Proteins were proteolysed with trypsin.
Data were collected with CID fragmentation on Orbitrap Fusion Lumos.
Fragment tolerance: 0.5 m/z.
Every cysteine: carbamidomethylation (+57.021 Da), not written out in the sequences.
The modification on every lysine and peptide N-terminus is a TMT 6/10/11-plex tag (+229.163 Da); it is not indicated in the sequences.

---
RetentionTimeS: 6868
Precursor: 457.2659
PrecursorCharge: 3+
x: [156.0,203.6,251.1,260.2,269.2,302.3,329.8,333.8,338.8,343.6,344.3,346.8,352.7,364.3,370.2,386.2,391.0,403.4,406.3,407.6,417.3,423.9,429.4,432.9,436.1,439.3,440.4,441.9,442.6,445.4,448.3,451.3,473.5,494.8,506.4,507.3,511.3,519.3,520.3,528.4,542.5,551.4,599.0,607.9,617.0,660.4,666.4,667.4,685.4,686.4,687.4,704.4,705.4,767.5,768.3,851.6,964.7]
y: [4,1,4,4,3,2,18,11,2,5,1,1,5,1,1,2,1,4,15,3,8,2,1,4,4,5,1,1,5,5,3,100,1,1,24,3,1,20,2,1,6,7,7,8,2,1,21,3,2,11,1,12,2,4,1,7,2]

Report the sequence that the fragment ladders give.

The neutral mass of the precursor (m/z 457.2659, 3+) is 1368.776 Da.

Reading from the C-terminal end, the y series starts at water plus a proton (19.018):
y1 156.0: +137.0 = H
y2 269.2: +113.2 = L/I
y3 406.3: +137.1 = H
y4 519.3: +113.0 = L/I
y5 666.4: +147.1 = F
y6 767.5: +101.1 = T
The whole peptide (MH+) lies 602.3 above the last y ion, matching a gap of unknown composition

b ladder, starting at 1.007 for a proton, read from the N-terminus:
b2 506.4: +505.4 = perhaps E + F, or E + M(+15.99), or L/I + Y, after taking off the terminal +229.16 (order unknown)
b4 704.4: +198.0 = perhaps P + T, or V + V (order unknown)
b5 851.6: +147.2 = F
b6 964.7: +113.1 = L/I
The last b ion falls 387.1 short of MH+ minus water, which corresponds to a gap of unknown composition

From b 506.4, y 767.5 and the neutral mass: 96.9 = P

Putting the steps together: [505.4]PTFLHLH. This is not a full sequence. Read L as L or I.

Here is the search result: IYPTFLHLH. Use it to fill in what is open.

505.4 Da is [TMT6plex]-IY, whose residues add up to 505.310.
Its calculated mass is 1368.776 Da, and the precursor gives 1368.776.

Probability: 99%
Fragment matches:
y1: 156.0
y4^2: 260.2
y2: 269.2
y5^2: 333.8
b4^2: 352.7
y3: 406.3
b5-18^2: 417.3
y7^2: 432.9
p-18^3: 451.3
b2: 506.4
b2 13C: 507.3
y4: 519.3
y4 13C: 520.3
b7-18^2: 542.5
b7^2: 551.4
b8-18^2: 599.0
b8^2: 607.9
y5: 666.4
y5 13C: 667.4
b4-18: 686.4
b4-18 13C: 687.4
b4: 704.4
b4 13C: 705.4
y6: 767.5
y6 13C: 768.3
b5: 851.6
b6: 964.7